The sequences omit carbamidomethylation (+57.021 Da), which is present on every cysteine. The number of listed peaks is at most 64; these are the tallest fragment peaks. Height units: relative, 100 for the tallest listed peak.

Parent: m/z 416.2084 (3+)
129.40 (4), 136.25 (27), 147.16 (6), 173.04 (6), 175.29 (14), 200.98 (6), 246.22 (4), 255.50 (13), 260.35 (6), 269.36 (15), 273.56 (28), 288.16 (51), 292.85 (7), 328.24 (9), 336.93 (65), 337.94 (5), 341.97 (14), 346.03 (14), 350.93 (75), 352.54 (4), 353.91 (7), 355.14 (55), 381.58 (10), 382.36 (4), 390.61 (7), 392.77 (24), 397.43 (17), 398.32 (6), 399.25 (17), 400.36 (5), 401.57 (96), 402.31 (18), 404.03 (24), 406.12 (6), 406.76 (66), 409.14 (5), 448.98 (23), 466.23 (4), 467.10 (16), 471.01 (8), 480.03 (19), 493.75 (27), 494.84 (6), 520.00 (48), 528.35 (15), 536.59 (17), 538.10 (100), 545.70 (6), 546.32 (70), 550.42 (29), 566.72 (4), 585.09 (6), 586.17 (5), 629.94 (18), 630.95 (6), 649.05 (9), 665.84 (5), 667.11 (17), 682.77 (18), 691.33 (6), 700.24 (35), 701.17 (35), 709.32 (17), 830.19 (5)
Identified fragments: 538.10 [b5+], 350.93 [b6++], 546.32 [y4+], 406.76 [b7-H2O++], 355.14 [y5++], 288.16 [y2+], 550.42 [y9-H2O++], 273.56 [y4++], 480.03 [b8++], 399.25 [y3-H2O+], 709.32 [y5+], 536.59 [b9++], 467.10 [b4+], 269.36 [b5++], 175.29 [y1+], 390.61 [y6++], 400.36 [y3-H2O+ isotope], 830.19 [b7+]
Suggested sequence: EHTVAYEELR (confidence 0.99)
Chemical formula: C54H83N15O19
Calculated mass: 1245.5990 Da
Precursor error: +3.5 ppm
Cleavages seen: 6 of 9
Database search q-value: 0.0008
Source protein: Isoleucine--tRNA ligase (ileS, A0A2T5IR36)

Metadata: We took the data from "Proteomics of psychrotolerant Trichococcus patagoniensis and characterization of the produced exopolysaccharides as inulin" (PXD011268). Species: Trichococcus patagoniensis. Sample conditions: strain: DSM 18806T; material: cells; treatment: growth at 30 °C; extract: French press lysate, in-gel tryptic digest; fraction: gel slice a. Digest: trypsin. Note that the data were acquired on LTQ Orbitrap with CID fragmentation. Fragment masses are of low resolution, good to about 0.5 m/z.